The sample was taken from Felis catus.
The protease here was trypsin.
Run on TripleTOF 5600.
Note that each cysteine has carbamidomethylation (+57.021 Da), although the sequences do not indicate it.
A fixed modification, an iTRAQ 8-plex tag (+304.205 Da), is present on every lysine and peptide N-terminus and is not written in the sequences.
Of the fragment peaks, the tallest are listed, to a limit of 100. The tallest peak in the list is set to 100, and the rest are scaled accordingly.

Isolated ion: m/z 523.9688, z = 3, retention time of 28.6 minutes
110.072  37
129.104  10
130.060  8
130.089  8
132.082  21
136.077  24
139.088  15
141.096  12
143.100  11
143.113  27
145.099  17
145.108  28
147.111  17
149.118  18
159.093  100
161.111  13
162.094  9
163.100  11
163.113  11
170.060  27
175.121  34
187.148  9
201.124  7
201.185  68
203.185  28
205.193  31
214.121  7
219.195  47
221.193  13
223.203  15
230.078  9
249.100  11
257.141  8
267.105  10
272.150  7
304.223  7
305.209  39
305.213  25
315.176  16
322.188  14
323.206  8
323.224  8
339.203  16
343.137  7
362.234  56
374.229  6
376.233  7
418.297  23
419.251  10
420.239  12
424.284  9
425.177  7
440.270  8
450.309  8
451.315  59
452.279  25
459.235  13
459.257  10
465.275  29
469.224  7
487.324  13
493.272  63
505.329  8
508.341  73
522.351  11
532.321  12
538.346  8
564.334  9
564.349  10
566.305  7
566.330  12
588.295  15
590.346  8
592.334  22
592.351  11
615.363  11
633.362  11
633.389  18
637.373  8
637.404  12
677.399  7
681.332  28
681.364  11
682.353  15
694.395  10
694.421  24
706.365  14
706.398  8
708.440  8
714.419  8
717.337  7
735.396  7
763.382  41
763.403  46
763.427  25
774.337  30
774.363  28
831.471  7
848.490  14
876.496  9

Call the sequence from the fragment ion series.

A neutral mass of 1568.885 Da follows from the precursor at m/z 523.9688 with charge 3+.

The y ladder begins at 19.018 (water plus a proton) and is read from the C-terminus:
y1 451.315: +432.297 = K(+304.21)
y2 508.341: +57.026 = G
y3 694.421: +186.080 = W
Subtracting the last y ion from MH+: 875.47 = an unassigned stretch

b series, read from the N-terminus, beginning at a proton (1.007):
b1 362.234: +361.227 = G with the terminal +304.21
b2 493.272: +131.038 = M
b3 592.351: +99.079 = V
b4 706.398: +114.047 = N
b5 763.403: +57.005 = G
b6 876.496: +113.093 = L/I
Taking water and the last b ion from MH+ leaves 675.39 = an unassigned stretch

The matched peptide is GMVNGLWGK, calculated mass 1568.896 Da. These steps cannot tell L from I.

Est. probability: 99%
Peak identities:
159.093	W immonium
305.213	intact tag
339.203	y3-NH3^2
362.234	b1
451.315	y1
465.275	a2
493.272	b2
508.341	y2
564.349	a3
592.351	b3
677.399	y3-NH3
694.421	y3
706.398	b4
763.403	b5
876.496	b6